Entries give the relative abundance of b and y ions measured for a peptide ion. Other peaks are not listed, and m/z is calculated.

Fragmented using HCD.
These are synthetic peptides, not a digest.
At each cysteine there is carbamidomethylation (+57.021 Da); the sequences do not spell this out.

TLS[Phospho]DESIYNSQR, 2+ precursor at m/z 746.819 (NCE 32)
175.119 / 140 y1
215.139 / 200 b2
382.137 / 50 b3
390.210 / 180 y3
504.252 / 300 y4
556.254 / 50 y9^2
667.316 / 999 y5
780.400 / 310 y6
867.432 / 819 y7
996.474 / 340 y8
1111.501 / 140 y9
1278.500 / 180 y10

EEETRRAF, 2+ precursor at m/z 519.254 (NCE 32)
166.086 / 400 y1
325.690 / 666 y5^2
390.212 / 666 y6^2
401.196 / 599 b6^2
436.715 / 799 b7^2
454.733 / 999 y7^2

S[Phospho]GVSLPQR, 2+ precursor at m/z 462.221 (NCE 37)
175.119 / 220 y1
225.027 / 20 b2
303.178 / 20 y2
324.096 / 110 b3
400.230 / 539 y3
513.314 / 150 y4
600.346 / 999 y5
699.415 / 30 y6
756.436 / 40 y7

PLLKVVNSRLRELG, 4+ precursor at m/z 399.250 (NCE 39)
189.123 / 100 y2
211.144 / 829 b2
226.665 / 20 b4^2
276.199 / 20 b5^2
324.228 / 160 b3
415.746 / 130 y7^2
424.258 / 20 y11^3
452.323 / 30 b4
472.767 / 470 y8^2
474.267 / 70 y4
522.301 / 999 y9^2
571.836 / 989 y10^2
587.351 / 210 y5
635.883 / 799 y11^2
692.425 / 260 y12^2
944.527 / 30 y8
1043.596 / 20 y9
1142.664 / 20 y10

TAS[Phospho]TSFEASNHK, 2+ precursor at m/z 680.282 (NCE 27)
147.113 / 200 y1
173.092 / 420 b2
284.172 / 160 y2
340.090 / 190 b3
343.167 / 430 y6^2
398.215 / 140 y3
416.701 / 40 y7^2
460.217 / 90 y8^2
485.247 / 400 y4
510.741 / 230 y9^2
556.284 / 679 y5
594.240 / 719 y10^2
629.759 / 80 y11^2
685.326 / 599 y6
832.395 / 999 y7
919.427 / 949 y8
1020.474 / 589 y9
1187.473 / 280 y10